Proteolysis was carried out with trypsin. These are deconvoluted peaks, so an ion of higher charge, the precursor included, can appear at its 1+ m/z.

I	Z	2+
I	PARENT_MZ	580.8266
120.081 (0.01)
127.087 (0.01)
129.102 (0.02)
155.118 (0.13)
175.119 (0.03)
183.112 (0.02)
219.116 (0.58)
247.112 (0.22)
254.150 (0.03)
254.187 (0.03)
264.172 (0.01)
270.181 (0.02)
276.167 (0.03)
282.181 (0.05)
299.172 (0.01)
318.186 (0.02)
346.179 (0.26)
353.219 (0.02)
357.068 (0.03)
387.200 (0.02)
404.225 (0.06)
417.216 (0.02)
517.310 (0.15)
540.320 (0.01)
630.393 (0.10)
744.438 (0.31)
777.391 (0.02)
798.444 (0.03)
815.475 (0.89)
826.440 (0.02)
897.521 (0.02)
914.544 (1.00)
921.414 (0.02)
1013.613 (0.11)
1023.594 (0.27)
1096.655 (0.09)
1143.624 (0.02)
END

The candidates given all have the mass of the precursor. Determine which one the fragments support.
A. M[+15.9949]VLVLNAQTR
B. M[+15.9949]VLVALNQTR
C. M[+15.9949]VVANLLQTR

C = M[+15.9949]VVANLLQTR.

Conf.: 99%
Fragment ions: 175.119 y1; 183.112 b2-CH4SO; 219.116 a2; 247.112 b2; 270.181 VVA internal; 276.167 y2; 282.181 b3-CH4SO; 299.172 ANL internal; 318.186 a3; 346.179 b3; 353.219 b4-CH4SO; 387.200 y3-NH3; 404.225 y3; 417.216 b4; 517.310 y4; 630.393 y5; 744.438 y6; 798.444 y7-NH3; 815.475 y7; 897.521 y8-NH3; 914.544 y8; 1013.613 y9